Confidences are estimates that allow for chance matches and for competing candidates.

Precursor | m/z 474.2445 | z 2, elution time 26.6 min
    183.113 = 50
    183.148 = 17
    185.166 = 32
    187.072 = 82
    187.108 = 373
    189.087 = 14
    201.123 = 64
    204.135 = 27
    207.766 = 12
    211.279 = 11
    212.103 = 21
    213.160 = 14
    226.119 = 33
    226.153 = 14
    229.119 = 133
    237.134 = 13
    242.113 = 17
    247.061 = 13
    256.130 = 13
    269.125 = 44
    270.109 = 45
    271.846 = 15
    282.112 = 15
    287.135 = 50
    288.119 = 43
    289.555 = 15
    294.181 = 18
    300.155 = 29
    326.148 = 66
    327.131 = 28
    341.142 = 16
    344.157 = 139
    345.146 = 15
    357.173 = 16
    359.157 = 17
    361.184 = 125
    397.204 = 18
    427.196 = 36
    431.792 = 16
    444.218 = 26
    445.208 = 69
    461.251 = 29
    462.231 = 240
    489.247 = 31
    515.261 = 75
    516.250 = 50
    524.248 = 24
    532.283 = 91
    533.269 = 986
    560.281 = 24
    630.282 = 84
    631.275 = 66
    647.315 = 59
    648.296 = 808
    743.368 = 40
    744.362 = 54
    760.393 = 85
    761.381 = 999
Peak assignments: y3 +GQ[+0.9840]R 361.18; y4 +T 462.23; y5 +A 533.27; y6 +D 648.30; y7 +L 761.38; b2 +SV 187.11; y2-NH3 287.14; y3-NH3 344.16; y4-H2O 444.22; y4-NH3 445.21; y5-H2O 515.26; y6-H2O 630.28; y6-NH3 631.28; y7-H2O 743.37; b4-H2O 397.20; int VL-CO 185.17; int DA 187.07; int LD-CO 201.12; int VL 213.16; int LD 229.12; int DAT-H2O 270.11; int DAT 288.12; int LDA 300.16; int ATGQ[+0.9840] 359.16
ID: SVLDATGQ[+0.9840]R (0.98)
PTMs: deamidation on Q8; Chemical formula: C38H66N12O16; Monoisotopic mass: 946.4720 Da; Precursor error: +2.6 ppm; Explained intensity: 82%; Bonds covered: 5 of 8; Organism: Homo sapiens; Order not shown by the fragments: S1-V2, G7-R9

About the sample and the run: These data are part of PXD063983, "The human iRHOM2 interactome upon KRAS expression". The sample originates from Homo sapiens. The study asks which proteins bind the ADAM17 cofactor iRhom2 when oncogenic KRAS signalling is active. HA-tagged iRhom2, or empty vector as a bait control, was pulled down with anti-HA beads from HEK293T cells co-expressing GFP or KRAS G12V, in three independent experiments. Conditions of this sample: material: cells (anti-HA immunoprecipitate); genotype: HA-iRhom2 wild type; treatment: KRAS G12V expression; medium: DMEM high glucose with 10% FBS; extract: anti-HA pull-down, on-bead tryptic digest. Proteins were digested with trypsin. Measured on Q Exactive (HCD).